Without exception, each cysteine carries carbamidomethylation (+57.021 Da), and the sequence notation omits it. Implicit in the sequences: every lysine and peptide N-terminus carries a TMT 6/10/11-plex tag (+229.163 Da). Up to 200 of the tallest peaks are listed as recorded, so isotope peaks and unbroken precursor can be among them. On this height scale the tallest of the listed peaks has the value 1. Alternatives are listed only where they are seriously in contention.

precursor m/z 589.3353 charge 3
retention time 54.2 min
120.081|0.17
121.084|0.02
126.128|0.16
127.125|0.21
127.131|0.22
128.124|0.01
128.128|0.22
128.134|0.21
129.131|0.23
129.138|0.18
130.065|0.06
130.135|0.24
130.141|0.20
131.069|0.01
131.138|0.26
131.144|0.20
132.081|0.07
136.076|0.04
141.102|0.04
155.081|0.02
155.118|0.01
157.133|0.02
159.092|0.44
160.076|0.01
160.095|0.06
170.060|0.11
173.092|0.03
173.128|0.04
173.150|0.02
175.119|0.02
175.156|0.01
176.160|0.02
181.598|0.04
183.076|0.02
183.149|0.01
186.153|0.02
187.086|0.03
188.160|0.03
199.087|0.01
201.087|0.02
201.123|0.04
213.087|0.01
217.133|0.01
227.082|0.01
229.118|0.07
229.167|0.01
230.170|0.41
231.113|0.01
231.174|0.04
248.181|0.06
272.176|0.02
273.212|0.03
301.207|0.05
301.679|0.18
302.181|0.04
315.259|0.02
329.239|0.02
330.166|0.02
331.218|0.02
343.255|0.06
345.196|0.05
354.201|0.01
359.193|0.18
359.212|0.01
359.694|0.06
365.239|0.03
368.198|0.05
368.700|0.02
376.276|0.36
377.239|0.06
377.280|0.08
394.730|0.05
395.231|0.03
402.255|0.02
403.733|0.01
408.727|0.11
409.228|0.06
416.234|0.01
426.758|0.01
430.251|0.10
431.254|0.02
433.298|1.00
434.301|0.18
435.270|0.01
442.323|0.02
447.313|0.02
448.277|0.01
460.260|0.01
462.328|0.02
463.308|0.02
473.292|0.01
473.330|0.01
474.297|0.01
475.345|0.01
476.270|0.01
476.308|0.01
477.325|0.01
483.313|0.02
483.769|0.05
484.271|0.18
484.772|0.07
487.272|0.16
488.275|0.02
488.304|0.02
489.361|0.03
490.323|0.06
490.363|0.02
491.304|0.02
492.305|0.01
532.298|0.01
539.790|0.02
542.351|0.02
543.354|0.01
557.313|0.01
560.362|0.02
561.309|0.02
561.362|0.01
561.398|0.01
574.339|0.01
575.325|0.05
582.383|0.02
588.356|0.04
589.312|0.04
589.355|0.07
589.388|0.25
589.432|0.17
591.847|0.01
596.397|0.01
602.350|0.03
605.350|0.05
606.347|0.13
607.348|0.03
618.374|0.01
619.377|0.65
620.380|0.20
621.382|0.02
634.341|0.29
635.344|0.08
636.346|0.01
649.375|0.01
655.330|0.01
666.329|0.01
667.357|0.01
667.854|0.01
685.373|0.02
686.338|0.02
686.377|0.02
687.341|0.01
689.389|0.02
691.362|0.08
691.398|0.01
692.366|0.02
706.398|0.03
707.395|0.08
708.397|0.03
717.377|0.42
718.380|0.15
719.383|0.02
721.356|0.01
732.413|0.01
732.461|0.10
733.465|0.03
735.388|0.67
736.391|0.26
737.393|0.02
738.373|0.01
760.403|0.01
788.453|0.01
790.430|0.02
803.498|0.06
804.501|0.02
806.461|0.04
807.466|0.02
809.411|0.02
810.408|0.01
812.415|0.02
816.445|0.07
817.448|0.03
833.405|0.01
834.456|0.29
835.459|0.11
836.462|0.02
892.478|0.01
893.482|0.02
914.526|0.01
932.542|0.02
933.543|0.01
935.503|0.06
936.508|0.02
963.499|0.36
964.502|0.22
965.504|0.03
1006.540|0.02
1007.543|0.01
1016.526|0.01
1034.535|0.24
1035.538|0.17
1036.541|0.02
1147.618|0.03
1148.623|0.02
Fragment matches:
imm F: 120.081
imm F M+1: 121.084
tag reporter: 126.128
tag reporter: 127.125
tag reporter: 127.131
tag reporter: 128.124
tag reporter: 128.128
tag reporter: 128.134
tag reporter: 129.131
tag reporter: 129.138
tag reporter: 130.135
tag reporter: 130.141
tag reporter: 131.138
tag reporter: 131.144
imm W: 159.092
imm W M+1: 160.095
internal EA-CO: 173.092
internal TV-CO: 173.128
internal EA-H2O: 183.076
internal EA: 201.087
internal TV: 201.123
internal VE: 229.118
cleaved tag: 230.170
cleaved tag M+1: 231.174
a1: 273.212
b1: 301.207
y3-NH3^2: 301.679
y3-NH3^2 M+1: 302.181
internal TVE: 330.166
y1: 376.276
y1 M+1: 377.280
y5^2: 402.255
b2: 430.251
b2 M+1: 431.254
y2: 433.298
y2 M+1: 434.301
b3: 487.272
b3 M+1: 488.275
y3-NH3: 602.350
a4: 606.347
a4 M+1: 607.348
y3: 619.377
y3 M+1: 620.380
y3 M+2: 621.382
b4: 634.341
b4 M+1: 635.344
b4 M+2: 636.346
a5: 707.395
a5 M+1: 708.397
b5-H2O: 717.377
b5-H2O M+1: 718.380
b5-H2O M+2: 719.383
y4: 732.461
y4 M+1: 733.465
b5: 735.388
b5 M+1: 736.391
b5 M+2: 737.393
y5: 803.498
y5 M+1: 804.501
a6: 806.461
a6 M+1: 807.466
b6-H2O: 816.445
b6-H2O M+1: 817.448
b6: 834.456
b6 M+1: 835.459
b6 M+2: 836.462
y6-H2O: 914.526
y6: 932.542
y6 M+1: 933.543
a7: 935.503
a7 M+1: 936.508
b7: 963.499
b7 M+1: 964.502
b7 M+2: 965.504
a8: 1006.540
a8 M+1: 1007.543
b8-H2O: 1016.526
b8: 1034.535
b8 M+1: 1035.538
b8 M+2: 1036.541
b9: 1147.618
b9 M+1: 1148.623
Possible peptides:
  AEGFTVEALWGK	almost certain, 99%
PTMs: only the fixed ones | Monoisotopic mass: 1764.9816 Da | Backbone bonds with an ion: 11 of 11 | Source protein: Glucose-fructose oxidoreductase domain-containing protein 2 (Gfod2, F7EU20) | Location: 25-36 | Protein's organism: Rattus norvegicus | Order taken from the database: none

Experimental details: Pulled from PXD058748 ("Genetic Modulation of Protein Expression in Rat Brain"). The sample material stems from Rattus norvegicus. Sample conditions: material: whole brain. Proteins were proteolysed with trypsin. Fragmentation was carried out by HCD, with Orbitrap Fusion as the instrument.